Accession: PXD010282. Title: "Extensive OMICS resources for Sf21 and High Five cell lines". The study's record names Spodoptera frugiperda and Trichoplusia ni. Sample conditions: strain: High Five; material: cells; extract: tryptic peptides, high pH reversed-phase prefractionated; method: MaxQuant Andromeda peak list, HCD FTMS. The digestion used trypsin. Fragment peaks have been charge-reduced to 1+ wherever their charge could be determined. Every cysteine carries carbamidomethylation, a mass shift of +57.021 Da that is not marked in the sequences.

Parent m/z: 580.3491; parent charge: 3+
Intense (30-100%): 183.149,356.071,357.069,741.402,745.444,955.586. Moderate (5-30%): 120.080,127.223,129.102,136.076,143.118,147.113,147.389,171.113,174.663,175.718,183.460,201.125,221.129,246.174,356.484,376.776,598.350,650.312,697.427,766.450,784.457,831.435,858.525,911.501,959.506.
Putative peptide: VAAKLDVSPITDIIGVK
Conf.: highly likely, 90%
Molecular formula: C79H139N19O24
Calculated monoisotopic mass: 1738.0240 Da
Bonds covered: 7 of 16
Peak annotations:
| m/z | ion |
|---|---|
| 129.102 | y1-H2O |
| 143.118 | a2 |
| 147.113 | y1 |
| 171.113 | b2 |
| 598.350 | b6 |
| 697.427 | b7 |
| 745.444 | y7 |
| 766.450 | b8-H2O |
| 784.457 | b8 |
| 858.525 | y8 |
| 955.586 | y9 |